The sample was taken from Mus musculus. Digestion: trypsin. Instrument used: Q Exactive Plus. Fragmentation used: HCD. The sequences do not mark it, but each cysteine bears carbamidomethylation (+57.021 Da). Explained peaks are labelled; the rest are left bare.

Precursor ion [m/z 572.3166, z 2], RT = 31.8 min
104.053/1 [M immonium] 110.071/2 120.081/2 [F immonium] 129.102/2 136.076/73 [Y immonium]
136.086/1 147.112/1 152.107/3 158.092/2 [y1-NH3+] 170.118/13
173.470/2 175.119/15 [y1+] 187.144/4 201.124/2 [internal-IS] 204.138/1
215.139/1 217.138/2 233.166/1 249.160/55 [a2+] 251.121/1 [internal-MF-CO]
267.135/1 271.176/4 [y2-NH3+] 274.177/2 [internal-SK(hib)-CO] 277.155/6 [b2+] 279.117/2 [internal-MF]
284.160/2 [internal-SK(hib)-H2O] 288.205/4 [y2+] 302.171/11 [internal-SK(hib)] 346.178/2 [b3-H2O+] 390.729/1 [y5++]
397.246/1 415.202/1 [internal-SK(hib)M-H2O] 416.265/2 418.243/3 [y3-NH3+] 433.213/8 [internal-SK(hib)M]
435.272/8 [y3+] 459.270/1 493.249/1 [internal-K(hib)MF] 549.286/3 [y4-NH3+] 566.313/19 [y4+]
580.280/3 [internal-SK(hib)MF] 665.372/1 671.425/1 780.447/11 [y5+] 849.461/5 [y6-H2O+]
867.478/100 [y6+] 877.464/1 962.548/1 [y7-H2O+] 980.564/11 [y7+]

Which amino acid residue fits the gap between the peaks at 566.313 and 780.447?
The difference is 214.134, which corresponds to lysine (K) with hydroxyisobutyrylation, residue mass 214.132.

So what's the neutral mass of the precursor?
1142.619 Da, obtained as 2 × (m/z − 1.00728).

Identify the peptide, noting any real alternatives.
YISK(hib)MFLR
Est. probability: 90%

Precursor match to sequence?
m/z calculated: 572.3152. Resulting error: +2.5 ppm.

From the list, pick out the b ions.
b2.